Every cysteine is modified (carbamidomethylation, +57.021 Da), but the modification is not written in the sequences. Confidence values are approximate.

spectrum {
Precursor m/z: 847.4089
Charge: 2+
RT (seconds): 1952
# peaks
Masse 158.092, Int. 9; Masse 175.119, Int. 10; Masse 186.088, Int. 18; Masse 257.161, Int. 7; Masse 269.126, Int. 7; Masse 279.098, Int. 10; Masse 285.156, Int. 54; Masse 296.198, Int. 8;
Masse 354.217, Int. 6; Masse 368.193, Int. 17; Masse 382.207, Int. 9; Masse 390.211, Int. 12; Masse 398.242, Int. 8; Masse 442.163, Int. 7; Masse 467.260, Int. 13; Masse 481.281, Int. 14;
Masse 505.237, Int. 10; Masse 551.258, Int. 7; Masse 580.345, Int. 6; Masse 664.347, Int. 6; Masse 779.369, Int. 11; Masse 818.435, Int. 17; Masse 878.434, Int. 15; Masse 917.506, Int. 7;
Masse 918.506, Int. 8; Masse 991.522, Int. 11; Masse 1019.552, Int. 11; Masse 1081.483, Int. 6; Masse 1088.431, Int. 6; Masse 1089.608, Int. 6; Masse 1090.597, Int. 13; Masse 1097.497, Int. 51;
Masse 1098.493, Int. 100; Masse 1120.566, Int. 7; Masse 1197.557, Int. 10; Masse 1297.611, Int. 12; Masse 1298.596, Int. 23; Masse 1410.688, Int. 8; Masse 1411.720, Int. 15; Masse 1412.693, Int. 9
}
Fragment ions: y1 = 175.119, y8 = 818.435, y9 = 917.506, b2 = 279.098, b3 = 442.163, y1-17 = 158.092, y9 13C = 918.506
Sequences that fit:
1. YDYYATVGLSTLGDR (confidence 90%)
Modifications: none
Theoretical neutral mass: 1692.7995 Da
Explained intensity: 12%
Bond coverage: 5 of 14
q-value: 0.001
Order not fixed by the main ion series: Y1-D2, Y4-T6, G8-D14
Probably co-isolated: NAVITVPAYFNDSQR, charge 2, m/z 847.93; its peaks: b2 = 186.088, b3 = 285.156, y3 = 390.211, b4 = 398.242, y4 = 505.237, y9 = 1097.497

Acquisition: The protease here was trypsin. Fragmentation technique: HCD.